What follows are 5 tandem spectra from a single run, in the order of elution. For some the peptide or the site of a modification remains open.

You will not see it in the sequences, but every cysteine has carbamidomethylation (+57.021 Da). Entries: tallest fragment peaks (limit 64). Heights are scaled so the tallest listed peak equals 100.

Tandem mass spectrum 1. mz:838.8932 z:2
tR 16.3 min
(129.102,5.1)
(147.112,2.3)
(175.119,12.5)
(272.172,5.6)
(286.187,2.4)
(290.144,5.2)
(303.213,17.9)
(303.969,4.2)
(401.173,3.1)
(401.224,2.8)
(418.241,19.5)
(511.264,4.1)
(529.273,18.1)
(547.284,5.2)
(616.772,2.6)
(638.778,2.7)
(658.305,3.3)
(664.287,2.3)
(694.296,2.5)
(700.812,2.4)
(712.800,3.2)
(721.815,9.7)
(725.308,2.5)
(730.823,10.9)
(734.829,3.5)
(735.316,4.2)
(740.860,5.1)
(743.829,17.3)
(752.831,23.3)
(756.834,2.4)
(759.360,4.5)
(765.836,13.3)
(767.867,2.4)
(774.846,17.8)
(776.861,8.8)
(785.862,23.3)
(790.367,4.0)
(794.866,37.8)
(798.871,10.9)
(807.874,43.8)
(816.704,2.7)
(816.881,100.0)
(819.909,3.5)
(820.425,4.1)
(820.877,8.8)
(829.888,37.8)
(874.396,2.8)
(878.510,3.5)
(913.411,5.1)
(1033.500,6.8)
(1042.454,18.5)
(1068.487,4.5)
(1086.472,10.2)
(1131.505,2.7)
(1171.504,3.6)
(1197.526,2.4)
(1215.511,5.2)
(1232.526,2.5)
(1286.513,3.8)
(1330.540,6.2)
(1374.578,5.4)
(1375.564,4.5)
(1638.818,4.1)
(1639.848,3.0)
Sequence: VKELTYQTEEDRK plus a calcium ion in place of two protons (+37.947 Da), site not determined, 85%; else KVELTYQTEEDRK, carrying a calcium ion in place of two protons (+37.947 Da) at an undetermined site, 5%
Fragment assignments for the first candidate:
ion	m/z
y1-H2O	129.10
y1	147.11
y2-NH3	286.19
y2	303.21
y3	418.24
y4-H2O	529.27
y4	547.28
y5-H2O	658.31
y11²⁺	725.31
b12-H2O²⁺	756.83
y6-H2O	759.36
b12²⁺	765.84
precursor-H2O²⁺	829.89
y8	1068.49
b11	1374.58

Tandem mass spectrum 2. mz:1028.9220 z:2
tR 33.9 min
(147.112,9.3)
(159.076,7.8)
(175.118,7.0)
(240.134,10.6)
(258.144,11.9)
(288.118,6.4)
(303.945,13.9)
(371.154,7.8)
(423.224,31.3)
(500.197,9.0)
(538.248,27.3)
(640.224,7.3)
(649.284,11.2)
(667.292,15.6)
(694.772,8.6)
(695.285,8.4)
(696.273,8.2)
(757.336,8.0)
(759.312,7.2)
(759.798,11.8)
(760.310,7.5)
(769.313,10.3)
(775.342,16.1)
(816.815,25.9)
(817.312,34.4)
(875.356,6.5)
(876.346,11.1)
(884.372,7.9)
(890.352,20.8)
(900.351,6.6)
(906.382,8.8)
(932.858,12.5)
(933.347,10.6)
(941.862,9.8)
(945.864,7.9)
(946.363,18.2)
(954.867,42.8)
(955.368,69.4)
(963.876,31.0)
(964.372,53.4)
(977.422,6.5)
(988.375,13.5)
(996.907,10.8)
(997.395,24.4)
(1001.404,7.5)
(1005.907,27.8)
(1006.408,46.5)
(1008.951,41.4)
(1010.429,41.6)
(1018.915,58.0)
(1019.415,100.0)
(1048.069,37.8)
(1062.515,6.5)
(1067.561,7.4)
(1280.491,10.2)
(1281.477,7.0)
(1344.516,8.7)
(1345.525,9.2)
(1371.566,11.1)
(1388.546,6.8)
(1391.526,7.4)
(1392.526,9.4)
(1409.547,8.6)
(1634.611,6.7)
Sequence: SAETEKEMANM(+15.99)KEDFEK, carrying an aluminium ion in place of three protons (+23.958 Da) at an undetermined site, 40%; else another sequence or form, 60%
Fragment assignments:
ion	m/z
y1	147.11
b2	159.08
y2-H2O	258.14
b3	288.12
b4-H2O	371.15
y3	423.22
b5-H2O	500.20
y4	538.25
b7-H2O	757.34
b13²⁺	760.31
b7	775.34
b8	906.38
b9	977.42
b14	1634.61

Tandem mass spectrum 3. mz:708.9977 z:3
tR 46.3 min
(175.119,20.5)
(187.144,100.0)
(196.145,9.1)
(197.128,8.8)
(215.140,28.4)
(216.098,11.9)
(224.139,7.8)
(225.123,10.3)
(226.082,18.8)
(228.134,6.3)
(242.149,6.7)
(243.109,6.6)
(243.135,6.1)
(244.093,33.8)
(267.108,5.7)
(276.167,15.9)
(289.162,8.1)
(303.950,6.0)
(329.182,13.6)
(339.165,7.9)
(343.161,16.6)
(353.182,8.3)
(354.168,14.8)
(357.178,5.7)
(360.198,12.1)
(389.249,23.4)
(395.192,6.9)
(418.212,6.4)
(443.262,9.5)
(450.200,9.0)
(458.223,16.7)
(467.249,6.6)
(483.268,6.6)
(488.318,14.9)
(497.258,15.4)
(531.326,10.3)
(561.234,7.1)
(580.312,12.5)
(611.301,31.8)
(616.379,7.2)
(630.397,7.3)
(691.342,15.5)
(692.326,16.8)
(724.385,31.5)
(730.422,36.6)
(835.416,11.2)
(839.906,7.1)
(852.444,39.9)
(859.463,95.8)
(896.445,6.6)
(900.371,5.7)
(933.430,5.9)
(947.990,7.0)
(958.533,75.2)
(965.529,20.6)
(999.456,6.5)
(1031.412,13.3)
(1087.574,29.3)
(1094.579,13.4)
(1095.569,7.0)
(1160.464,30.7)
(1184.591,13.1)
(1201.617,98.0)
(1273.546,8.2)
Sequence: KMEGDLN(-17.03)EMEIQLNHANR, 70%; else another sequence or form, 30%
Fragment assignments:
ion	m/z
y1	175.12
y2	289.16
y3	360.20
y7-NH3²⁺	418.21
y8²⁺	483.27
y4	497.26
b5	561.23
y5	611.30
y6	724.39
y7-NH3	835.42
y7	852.44
b8	900.37
y16²⁺	933.43
y8	965.53
b9	1031.41
y9	1094.58
b10	1160.46
b11	1273.55

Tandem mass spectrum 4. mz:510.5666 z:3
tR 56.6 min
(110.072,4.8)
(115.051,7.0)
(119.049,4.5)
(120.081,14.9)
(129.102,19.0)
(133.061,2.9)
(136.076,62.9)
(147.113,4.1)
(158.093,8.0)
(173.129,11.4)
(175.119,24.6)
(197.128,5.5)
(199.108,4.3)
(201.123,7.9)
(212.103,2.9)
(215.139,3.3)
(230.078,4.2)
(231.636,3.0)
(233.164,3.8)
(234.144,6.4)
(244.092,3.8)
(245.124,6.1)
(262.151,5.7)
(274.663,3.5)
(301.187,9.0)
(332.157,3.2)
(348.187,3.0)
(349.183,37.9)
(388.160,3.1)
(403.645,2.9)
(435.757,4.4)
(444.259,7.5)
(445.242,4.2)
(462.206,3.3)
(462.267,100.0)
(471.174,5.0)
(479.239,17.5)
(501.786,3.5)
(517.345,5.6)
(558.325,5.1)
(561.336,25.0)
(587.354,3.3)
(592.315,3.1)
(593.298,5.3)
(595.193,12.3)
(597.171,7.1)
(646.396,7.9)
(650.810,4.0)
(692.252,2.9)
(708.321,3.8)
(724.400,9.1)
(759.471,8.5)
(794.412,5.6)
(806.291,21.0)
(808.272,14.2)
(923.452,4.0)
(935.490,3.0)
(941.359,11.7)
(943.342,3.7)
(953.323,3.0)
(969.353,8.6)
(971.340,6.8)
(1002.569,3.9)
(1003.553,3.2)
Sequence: GGDDLDPNYVLSSR plus a sodium ion in place of a proton (+21.982 Da), site not determined, 90%
Fragment assignments:
ion	m/z
b2	115.05
immonium Y	136.08
y1-NH3	158.09
int(LS-CO)	173.13
y1	175.12
int(LS)	201.12
int(PN)	212.10
b3	230.08
y4²⁺	231.64
y2-NH3	245.12
y2	262.15
y3-NH3	332.16
y3	349.18
y4-H2O	444.26
y4-NH3	445.24
y4	462.27
y5	561.34
y10²⁺	593.30
b6	595.19
y11²⁺	650.81
b7	692.25
y12²⁺	708.32
y6	724.40
b8	806.29
y8	935.49
a9	941.36
b9	969.35

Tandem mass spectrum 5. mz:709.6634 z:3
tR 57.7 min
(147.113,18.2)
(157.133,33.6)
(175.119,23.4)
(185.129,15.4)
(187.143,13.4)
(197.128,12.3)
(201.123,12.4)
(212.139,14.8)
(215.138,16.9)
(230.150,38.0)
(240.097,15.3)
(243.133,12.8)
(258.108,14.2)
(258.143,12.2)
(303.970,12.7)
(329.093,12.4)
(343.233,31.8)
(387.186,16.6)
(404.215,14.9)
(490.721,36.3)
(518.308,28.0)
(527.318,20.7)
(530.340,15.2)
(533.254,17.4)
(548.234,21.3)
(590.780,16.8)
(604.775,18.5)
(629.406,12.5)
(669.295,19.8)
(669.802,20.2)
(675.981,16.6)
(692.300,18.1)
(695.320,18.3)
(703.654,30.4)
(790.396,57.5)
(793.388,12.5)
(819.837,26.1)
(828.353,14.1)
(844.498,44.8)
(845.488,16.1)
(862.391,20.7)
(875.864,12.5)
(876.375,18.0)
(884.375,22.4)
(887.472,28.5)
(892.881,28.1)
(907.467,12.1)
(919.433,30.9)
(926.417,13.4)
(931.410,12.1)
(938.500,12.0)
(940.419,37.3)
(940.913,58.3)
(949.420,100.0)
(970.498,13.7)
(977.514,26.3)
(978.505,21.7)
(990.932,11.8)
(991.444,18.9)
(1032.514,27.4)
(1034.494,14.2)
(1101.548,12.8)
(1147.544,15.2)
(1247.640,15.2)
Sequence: TKLEQQVDDLEGSLEQEK with a calcium ion in place of two protons (+37.947 Da) (unlocalised), 90%
Fragment assignments:
ion	m/z
y1	147.11
int(SL)	201.12
b2-H2O	212.14
int(LE-CO)	215.14
b2	230.15
int(EQ-H2O)	240.10
int(LE)	243.13
int(EQ)	258.11
y2-H2O	258.14
b3	343.23
y3-NH3	387.19
y3	404.22
b8²⁺	490.72
y4	533.25
b9²⁺	548.23
b10²⁺	604.78
b11²⁺	669.30
b11²⁺ 13C	669.80
y17³⁺	675.98
precursor-H2O³⁺	703.65
y7	790.40
y14-NH3²⁺	819.84
y14²⁺	828.35
b15²⁺	862.39
y15-NH3²⁺	884.38
y15²⁺	892.88
y8	919.43
b16²⁺	926.42
y16-H2O²⁺	940.42
y16-NH3²⁺	940.91
y16²⁺	949.42
b17²⁺	990.93
y9	1032.51
y10	1147.54

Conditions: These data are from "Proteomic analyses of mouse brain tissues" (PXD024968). Sample source (organism): Mus musculus. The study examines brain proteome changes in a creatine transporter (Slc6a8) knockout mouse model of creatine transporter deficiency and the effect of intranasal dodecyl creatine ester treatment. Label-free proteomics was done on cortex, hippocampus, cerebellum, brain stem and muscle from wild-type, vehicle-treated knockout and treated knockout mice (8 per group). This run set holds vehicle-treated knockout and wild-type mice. The protease here was trypsin. Spectra were acquired by HCD fragmentation; the instrument was Q Exactive HF.